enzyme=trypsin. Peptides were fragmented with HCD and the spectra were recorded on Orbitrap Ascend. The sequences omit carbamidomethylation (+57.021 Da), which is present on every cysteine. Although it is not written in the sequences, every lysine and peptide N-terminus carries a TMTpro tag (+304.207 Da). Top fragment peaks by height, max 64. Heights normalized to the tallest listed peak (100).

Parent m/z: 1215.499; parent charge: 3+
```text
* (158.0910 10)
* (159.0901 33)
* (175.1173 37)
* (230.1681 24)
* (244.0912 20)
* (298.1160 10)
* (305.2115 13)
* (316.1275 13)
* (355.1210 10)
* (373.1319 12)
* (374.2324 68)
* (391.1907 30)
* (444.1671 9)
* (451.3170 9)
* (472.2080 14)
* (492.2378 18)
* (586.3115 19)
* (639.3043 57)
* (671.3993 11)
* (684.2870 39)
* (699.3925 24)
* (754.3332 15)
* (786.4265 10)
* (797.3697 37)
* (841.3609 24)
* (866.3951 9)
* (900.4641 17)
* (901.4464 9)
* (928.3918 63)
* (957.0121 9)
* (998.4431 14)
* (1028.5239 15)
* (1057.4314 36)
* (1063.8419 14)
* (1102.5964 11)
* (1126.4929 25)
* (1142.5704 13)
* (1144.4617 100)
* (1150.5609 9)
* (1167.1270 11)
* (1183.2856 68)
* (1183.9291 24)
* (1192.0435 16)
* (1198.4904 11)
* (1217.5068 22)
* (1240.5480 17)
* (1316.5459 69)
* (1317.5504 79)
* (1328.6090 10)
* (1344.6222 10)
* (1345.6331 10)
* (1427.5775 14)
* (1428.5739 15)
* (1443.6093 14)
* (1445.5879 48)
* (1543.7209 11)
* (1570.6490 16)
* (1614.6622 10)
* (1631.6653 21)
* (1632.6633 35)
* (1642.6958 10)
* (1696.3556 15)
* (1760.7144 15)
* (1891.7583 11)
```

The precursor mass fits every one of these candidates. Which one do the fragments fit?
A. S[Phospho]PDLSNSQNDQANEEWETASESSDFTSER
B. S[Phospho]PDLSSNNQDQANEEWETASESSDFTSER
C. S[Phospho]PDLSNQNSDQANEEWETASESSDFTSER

Option C, S[Phospho]PDLSNQNSDQANEEWETASESSDFTSER. Count of matched b and y ions: 18 for A, 17 for B and 20 for C.

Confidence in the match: very high, 99%
What each peak is: 158.09 -> y1-NH3, 159.09 -> W immonium, 175.12 -> y1, 244.09 -> DQ internal, 298.12 -> EW-H2O internal, 305.21 -> cleaved tag, 316.13 -> EW internal, 355.12 -> NEE-H2O internal, 373.13 -> NEE internal, 391.19 -> y3, 444.17 -> ANEE internal, 472.21 -> b1, 492.24 -> y4, 586.31 -> b3-H3PO4, 639.30 -> y5, 684.29 -> b3, 699.39 -> b4-H3PO4, 754.33 -> y6, 786.43 -> b5-H3PO4, 797.37 -> b4, 841.36 -> y7, 866.40 -> b5-H2O, 900.46 -> b6-H3PO4, 928.39 -> y8, 998.44 -> b6, 1028.52 -> b7-H3PO4, 1057.43 -> y9, 1126.49 -> b7, 1142.57 -> b8-H3PO4, 1144.46 -> y10, 1240.55 -> b8, 1316.55 -> y12, 1317.55 -> y12 13C, 1344.62 -> b10-H3PO4, 1345.63 -> b10-H3PO4 13C, 1427.58 -> y13-H2O, 1428.57 -> y13-NH3, 1445.59 -> y13, 1543.72 -> b12-H3PO4, 1570.65 -> b11, 1631.67 -> y14, 1632.66 -> y14 13C, 1760.71 -> y15